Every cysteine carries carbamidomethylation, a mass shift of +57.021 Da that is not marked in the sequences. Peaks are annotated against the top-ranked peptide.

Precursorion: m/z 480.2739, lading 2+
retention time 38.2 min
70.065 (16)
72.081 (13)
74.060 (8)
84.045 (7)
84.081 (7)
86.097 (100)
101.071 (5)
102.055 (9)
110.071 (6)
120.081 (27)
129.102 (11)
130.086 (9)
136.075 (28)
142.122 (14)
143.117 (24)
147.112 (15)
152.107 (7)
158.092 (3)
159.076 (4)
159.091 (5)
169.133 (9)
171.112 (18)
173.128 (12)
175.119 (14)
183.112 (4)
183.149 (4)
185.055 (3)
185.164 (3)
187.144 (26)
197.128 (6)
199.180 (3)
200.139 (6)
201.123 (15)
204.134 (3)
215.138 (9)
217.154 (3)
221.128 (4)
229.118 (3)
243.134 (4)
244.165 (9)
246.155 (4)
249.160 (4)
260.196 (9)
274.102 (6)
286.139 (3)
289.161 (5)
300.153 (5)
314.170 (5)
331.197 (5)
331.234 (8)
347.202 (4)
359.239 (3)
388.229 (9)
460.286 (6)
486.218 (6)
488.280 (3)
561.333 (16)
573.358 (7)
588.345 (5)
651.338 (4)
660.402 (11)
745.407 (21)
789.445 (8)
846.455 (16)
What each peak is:
147.112: y1
260.196: y2
331.234: y3
573.358: y5
745.407: y7
846.455: y8
215.138: b2
129.102: y1-H2O
130.086: y1-NH3
197.128: b2-H2O
187.144: a2
244.165: a3
274.102: TGD internal
286.139: GDL internal
314.170: LEA internal
74.060: immonium T
84.045: immonium E-H2O
84.081: immonium K-NH3
86.097: immonium L/I
102.055: immonium E
Peptide call: LTGDLEALK
Conf.: 99%
Close rivals: none close
PTMs: none; Molecular formula: C42H74N10O15; Mass error: -0.3 ppm; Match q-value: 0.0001; Measured neutral mass: 958.533 Da; Specificity: one end was not made by the enzyme

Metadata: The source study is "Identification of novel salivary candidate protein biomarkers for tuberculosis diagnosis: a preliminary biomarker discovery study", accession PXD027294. This one is from Homo sapiens. Sample details: material: saliva. Proteins were proteolysed with trypsin. Fragmentation was carried out by HCD, with Q Exactive as the instrument.